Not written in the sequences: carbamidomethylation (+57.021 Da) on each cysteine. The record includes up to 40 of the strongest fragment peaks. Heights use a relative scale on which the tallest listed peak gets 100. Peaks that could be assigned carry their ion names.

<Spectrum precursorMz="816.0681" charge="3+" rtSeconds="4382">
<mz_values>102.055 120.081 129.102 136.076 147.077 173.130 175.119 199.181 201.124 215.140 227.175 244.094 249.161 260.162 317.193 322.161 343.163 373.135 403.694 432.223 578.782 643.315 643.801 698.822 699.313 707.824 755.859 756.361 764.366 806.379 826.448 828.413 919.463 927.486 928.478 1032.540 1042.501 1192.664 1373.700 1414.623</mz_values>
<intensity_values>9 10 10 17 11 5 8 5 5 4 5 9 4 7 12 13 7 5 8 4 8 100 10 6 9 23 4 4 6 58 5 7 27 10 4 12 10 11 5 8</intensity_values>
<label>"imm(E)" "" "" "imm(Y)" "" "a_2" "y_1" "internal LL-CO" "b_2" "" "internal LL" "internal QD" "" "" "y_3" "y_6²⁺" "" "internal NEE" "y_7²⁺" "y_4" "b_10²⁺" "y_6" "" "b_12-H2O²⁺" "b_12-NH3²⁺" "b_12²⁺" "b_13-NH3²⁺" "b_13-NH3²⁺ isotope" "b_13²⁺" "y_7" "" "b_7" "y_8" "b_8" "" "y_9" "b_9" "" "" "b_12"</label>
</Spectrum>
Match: LSLRQDDVDNEELLYPNDAAR
ID confidence: very high, 99%
Elemental formula: C103H164N30O39 | Error: +2.2 ppm | Explained intensity: 82% | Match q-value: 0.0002 | From protein: Peroxin/Ferlin domain-containing protein (Mp_7g07570, A0AAF6BX51) | Organism: Marchantia polymorpha | Neutral mass: 2445.182 Da | Order not shown by the fragments: L1-S2, L3-D7, P16-N17

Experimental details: This sample is of Marchantia polymorpha origin. Digest: trypsin. Fragment spectra were generated by HCD and measured on Q Exactive.